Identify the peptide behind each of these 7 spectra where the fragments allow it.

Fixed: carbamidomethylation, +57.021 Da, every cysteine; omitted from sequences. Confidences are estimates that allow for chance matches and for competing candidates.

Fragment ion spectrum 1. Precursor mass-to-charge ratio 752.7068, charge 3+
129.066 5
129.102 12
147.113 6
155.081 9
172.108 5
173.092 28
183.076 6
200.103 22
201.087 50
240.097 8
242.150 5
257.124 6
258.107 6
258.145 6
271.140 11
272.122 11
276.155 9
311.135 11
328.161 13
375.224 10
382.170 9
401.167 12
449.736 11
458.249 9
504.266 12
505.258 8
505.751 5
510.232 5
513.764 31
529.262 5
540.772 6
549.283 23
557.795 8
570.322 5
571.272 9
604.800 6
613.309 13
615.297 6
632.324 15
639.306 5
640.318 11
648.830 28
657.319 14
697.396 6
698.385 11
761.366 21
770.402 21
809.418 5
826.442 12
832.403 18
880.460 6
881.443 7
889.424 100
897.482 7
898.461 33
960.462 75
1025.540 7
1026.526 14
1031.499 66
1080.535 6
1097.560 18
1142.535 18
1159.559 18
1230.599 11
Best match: AEAEKQLQQAQAAGAEQEVEK
Estimated probability: 0.99
Annotated peaks: 889.424 (y8) | 960.462 (y9) | 1031.499 (y10) | 201.087 (b2) | 898.461 (b8) | 513.764 (b9(2+)) | 173.092 (a2) | 648.830 (b12(2+)) | 549.283 (b10(2+)) | 200.103 (QA internal) | 761.366 (y6) | 770.402 (b7) | 1159.559 (y11) | 832.403 (y7) | 1097.560 (b10) | 1142.535 (y11-17) | 632.324 (y5) | 657.319 (b6) | 1026.526 (b9) | 613.309 (b11(2+)) | 328.161 (QQA internal) | 129.102 (y1-18) | 504.266 (y4) | 401.167 (b4) | 272.122 (b3) | 1230.599 (y12) | 271.140 (AQA internal) | 640.318 (b12-17(2+)) | 449.736 (b8(2+)) | 375.224 (y3) | 571.272 (y11-18(2+)) | 276.155 (y2) | 240.097 (EQ-18 internal) | 881.443 (b8-17) | 880.460 (b8-18) | 258.145 (y2-18) | 540.772 (b10-17(2+)) | 147.113 (y1) | 604.800 (b11-17(2+)) | 615.297 (y5-17) | 257.124 (QQ internal) | 183.076 (b2-18) | 258.107 (EQ internal) | 1080.535 (b10-17) | 639.306 (b6-18) | 129.066 (AG internal) | 172.108 (QA-28 internal) | 529.262 (b5) | 242.150 (QL internal)

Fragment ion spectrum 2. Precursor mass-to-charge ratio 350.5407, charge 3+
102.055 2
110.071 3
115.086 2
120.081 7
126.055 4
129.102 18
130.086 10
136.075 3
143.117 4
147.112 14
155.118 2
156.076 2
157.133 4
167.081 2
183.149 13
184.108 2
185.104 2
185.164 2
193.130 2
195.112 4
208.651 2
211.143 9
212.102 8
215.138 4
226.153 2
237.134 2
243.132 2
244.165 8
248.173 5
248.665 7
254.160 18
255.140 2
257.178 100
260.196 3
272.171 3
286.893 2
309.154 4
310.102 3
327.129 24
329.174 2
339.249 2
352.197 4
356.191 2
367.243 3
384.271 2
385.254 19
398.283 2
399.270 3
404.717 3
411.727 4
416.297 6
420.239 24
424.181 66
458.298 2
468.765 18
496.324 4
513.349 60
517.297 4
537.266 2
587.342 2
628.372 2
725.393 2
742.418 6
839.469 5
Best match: IPPNDPRIK
Estimated probability: 0.99
Annotated peaks: 257.178 (y4(2+)) | 424.181 (PPND internal) | 513.349 (y4) | 420.239 (y7(2+)) | 327.129 (PND internal) | 254.160 (PR internal) | 468.765 (y8(2+)) | 129.102 (y1-18) | 147.112 (y1) | 183.149 (a2) | 130.086 (y1-17) | 211.143 (b2) | 212.102 (PN internal) | 248.665 (y4-17(2+)) | 416.297 (y3) | 742.418 (y6) | 839.469 (y7) | 496.324 (y4-17) | 309.154 (PPN internal) | 195.112 (PP internal) | 411.727 (y7-17(2+)) | 260.196 (y2) | 399.270 (y3-17) | 367.243 (PRI internal) | 537.266 (b5) | 208.651 (y3(2+)) | 725.393 (y6-17) | 184.108 (PN-28 internal) | 398.283 (y3-18) | 628.372 (y5) | 193.130 (b2-18)

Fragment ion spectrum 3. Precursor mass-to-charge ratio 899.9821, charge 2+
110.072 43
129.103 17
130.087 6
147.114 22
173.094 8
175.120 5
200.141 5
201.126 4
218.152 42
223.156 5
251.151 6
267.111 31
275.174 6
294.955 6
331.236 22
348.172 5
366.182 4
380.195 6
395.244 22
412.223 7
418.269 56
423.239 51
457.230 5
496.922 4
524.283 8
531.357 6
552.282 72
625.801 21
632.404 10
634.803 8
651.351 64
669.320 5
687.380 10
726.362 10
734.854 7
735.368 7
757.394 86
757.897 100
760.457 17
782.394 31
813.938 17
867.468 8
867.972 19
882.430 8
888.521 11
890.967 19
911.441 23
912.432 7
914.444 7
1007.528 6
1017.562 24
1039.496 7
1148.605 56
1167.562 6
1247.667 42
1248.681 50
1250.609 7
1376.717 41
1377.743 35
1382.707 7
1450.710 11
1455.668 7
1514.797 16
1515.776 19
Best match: TAIHEVMEQQTISIAK
Estimated probability: 0.90
Annotated peaks: 757.897 (y13(2+) isotope) | 757.394 (y13(2+)) | 552.282 (b5) | 651.351 (b6) | 418.269 (y4) | 1148.605 (y10) | 423.239 (b4) | 1248.681 (y11 isotope) | 110.072 (imm. H) | 218.152 (y2) | 1247.667 (y11) | 1376.717 (y12) | 782.394 (b7) | 267.111 (HE internal) | 1017.562 (y9) | 911.441 (b8) | 147.114 (y1) | 331.236 (y3) | 395.244 (a4) | 625.801 (b11-18(2+)) | 890.967 (p-18(2+)) | 129.103 (y1-18) | 760.457 (y7) | 813.938 (y14(2+)) | 888.521 (y8) | 1450.710 (b13-18) | 632.404 (y6) | 173.094 (b2) | 634.803 (b11(2+)) | 1039.496 (b9) | 1167.562 (b10) | 251.151 (IH internal) | 130.087 (y1-17) | 531.357 (y5) | 380.195 (IHE internal) | 348.172 (HEV-18 internal) | 200.141 (y2-18) | 223.156 (IH-28 internal) | 366.182 (HEV internal) | 201.126 (y2-17)

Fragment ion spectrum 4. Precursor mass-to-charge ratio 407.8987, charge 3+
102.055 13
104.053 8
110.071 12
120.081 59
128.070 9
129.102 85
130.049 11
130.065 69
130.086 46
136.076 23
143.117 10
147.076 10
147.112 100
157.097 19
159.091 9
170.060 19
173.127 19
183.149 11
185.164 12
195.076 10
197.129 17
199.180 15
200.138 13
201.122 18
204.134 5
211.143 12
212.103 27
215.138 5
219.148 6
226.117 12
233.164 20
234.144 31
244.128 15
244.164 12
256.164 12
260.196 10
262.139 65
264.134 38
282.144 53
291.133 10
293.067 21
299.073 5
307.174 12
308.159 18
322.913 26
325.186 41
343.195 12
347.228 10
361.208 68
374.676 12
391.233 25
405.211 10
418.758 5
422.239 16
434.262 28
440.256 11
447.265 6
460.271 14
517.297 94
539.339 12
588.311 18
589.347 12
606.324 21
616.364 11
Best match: NPLPPSVGVVDK
Estimated probability: 0.99
Annotated peaks: 147.112 (y1) | 517.297 (y5) | 129.102 (y1-18) | 361.208 (y3) | 262.139 (y2) | 282.144 (PPS internal) | 130.086 (y1-17) | 325.186 (b3) | 264.134 (PPS-18 internal) | 212.103 (b2) | 606.324 (b6) | 157.097 (VG internal) | 588.311 (b6-18) | 308.159 (b3-17) | 422.239 (b4) | 244.128 (y2-18) | 460.271 (y4) | 211.143 (PL internal) | 343.195 (y3-18) | 307.174 (b3-18) | 256.164 (VGV internal) | 183.149 (PL-28 internal) | 616.364 (y6) | 405.211 (b4-17) | 195.076 (b2-17)

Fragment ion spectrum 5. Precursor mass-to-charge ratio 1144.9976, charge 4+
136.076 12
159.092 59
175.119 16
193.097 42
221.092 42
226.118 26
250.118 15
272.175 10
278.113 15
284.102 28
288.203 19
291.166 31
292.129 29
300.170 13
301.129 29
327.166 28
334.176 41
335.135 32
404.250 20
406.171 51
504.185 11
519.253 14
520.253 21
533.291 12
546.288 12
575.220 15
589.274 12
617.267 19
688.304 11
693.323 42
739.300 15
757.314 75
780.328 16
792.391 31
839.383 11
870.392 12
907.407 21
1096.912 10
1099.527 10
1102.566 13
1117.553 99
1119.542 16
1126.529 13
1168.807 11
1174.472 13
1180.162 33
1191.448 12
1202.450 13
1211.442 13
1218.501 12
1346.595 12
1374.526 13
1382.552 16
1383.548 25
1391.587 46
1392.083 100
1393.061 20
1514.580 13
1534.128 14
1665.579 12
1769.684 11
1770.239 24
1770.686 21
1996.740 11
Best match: GYIWNYGAIPQTWEDPGHNDKHTGCCGDNDPIDVCEIGSK at M+1
Estimated probability: 0.70
Alternative assignments: GYIWNYGAIPQ[+0.9840]TWEDPGHNDKHTGCCGDNDPIDVCEIGSK (0.05); GYIWNYGAIPQTWEDPGHN[+0.9840]DKHTGCCGDNDPIDVCEIGSK (0.05)
Annotated peaks (first sequence): 1392.083 (y25(2+) isotope) | 1117.553 (y10) | 757.314 (PQTWED internal) | 159.092 (imm. W) | 406.171 (NYGA internal) | 1391.587 (y25(2+)) | 193.097 (a2) | 221.092 (b2) | 693.323 (y6) | 334.176 (b3) | 1180.162 (y31(3+)) | 335.135 (NYG internal) | 291.166 (y3) | 792.391 (y7) | 301.129 (WN internal) | 292.129 (YGA internal) | 327.166 (PQT internal) | 226.118 (PQ internal) | 1770.239 (b31-17(2+)) | 520.253 (b4) | 404.250 (y4) | 617.267 (b5-17) | 780.328 (b6-17) | 250.118 (NY-28 internal) | 278.113 (NY internal) | 300.170 (IW internal) | 533.291 (y5) | 136.076 (imm. Y) | 272.175 (IW-28 internal)

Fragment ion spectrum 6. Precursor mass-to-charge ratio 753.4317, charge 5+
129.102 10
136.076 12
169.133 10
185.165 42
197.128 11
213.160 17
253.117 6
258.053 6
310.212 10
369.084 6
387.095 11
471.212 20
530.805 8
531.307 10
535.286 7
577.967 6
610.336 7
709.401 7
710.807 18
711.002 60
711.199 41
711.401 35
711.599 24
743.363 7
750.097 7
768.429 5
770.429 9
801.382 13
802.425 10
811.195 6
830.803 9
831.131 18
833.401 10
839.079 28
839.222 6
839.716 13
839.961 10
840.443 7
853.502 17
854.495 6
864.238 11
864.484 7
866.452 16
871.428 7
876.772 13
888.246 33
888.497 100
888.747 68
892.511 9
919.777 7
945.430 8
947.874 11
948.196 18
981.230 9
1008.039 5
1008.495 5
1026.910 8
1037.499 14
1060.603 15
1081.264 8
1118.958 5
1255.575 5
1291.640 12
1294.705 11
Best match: LVPVLYHVYSFRNVQQIGILKPHPAYVQLLEK at M+1
Estimated probability: 0.90
Annotated peaks: 185.165 (a2) | 213.160 (b2) | 853.502 (y15(2+)) | 1060.603 (y9) | 136.076 (imm. Y) | 1294.705 (y11) | 531.307 (y9(2+) isotope) | 129.102 (y1-18) | 310.212 (b3) | 892.511 (y7) | 530.805 (y9(2+))

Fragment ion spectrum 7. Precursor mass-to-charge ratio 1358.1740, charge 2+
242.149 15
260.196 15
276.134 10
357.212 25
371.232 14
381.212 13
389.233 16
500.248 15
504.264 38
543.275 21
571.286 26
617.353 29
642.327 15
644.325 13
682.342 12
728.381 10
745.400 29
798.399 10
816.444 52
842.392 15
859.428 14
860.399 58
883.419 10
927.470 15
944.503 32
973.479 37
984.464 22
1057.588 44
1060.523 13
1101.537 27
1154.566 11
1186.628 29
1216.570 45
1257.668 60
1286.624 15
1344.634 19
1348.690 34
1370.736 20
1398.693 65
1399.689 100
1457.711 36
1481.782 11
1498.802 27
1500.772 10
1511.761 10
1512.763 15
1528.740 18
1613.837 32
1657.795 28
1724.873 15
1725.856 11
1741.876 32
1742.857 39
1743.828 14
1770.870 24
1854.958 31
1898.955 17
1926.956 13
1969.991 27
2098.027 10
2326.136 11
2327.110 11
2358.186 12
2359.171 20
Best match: KLDGETTDLQDQIAELQAQIDELK at M+1
Estimated probability: 0.90
Annotated peaks: 1257.668 (y11) | 860.399 (b8) | 816.444 (y7) | 1216.570 (b11) | 1057.588 (y9) | 504.264 (y4) | 973.479 (b9) | 1457.711 (b13) | 1348.690 (p-18(2+)) | 944.503 (y8) | 1613.837 (y14) | 1741.876 (y15) | 1854.958 (y16) | 745.400 (y6) | 1186.628 (y10) | 617.353 (y5) | 1657.795 (b15) | 1101.537 (b10) | 1498.802 (y13) | 1969.991 (b18) | 357.212 (b3) | 1770.870 (b16) | 543.275 (b5) | 1370.736 (y12) | 2359.171 (y21 isotope) | 1344.634 (b12) | 1528.740 (b14) | 1898.955 (b17) | 389.233 (y3) | 260.196 (y2) | 842.392 (b8-18) | 1724.873 (y15-17) | 927.470 (y8-17) | 242.149 (LQ internal) | 371.232 (y3-18) | 644.325 (b6) | 2358.186 (y21) | 1481.782 (y13-17) | 1154.566 (b21-18(2+)) | 2326.136 (b21) | 2098.027 (b19) | 728.381 (y6-17)

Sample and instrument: The material is from Homo sapiens. For digestion, trypsin was used. Fragmentation method: HCD.